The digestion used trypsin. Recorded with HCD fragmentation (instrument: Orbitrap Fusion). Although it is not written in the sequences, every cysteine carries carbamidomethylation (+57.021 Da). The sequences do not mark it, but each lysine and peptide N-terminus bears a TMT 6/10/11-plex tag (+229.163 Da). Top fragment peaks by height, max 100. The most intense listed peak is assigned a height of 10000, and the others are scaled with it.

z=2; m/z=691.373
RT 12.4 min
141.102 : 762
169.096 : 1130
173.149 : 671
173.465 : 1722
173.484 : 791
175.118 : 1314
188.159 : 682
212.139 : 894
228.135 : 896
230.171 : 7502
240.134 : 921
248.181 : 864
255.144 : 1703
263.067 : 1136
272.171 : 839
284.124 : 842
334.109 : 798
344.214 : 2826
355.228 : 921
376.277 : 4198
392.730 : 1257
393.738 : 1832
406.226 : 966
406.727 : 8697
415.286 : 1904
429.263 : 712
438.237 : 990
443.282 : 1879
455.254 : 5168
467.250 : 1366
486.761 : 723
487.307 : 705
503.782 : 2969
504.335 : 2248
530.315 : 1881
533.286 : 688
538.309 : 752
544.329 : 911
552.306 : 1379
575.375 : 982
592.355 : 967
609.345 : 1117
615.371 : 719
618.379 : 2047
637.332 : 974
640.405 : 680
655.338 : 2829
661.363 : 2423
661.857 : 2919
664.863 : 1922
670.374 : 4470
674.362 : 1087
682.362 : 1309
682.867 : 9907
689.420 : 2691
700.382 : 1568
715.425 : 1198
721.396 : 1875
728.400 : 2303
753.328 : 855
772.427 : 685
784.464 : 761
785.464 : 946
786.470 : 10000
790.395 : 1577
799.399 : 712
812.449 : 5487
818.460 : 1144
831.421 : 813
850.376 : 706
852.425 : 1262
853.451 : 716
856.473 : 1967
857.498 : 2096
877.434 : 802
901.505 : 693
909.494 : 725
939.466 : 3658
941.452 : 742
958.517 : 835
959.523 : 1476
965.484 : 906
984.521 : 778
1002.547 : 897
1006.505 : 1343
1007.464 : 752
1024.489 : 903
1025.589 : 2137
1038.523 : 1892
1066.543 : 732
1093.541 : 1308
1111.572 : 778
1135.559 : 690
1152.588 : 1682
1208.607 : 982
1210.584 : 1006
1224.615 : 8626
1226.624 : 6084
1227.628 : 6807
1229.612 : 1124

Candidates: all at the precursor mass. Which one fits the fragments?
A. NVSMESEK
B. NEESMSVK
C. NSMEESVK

A, NVSMESEK.

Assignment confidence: secure, 99%
Fragment ions: 230.17: intact tag, 344.21: b1, 376.28: y1, 415.29: a2, 443.28: b2, 487.31: y2-H2O, 530.32: b3, 592.36: y3, 661.36: b4, 682.36: precursor-H2O++, 682.87: precursor-NH3++, 721.40: y4, 790.40: b5, 852.43: y5, 877.43: b6, 939.47: y6, 1038.52: y7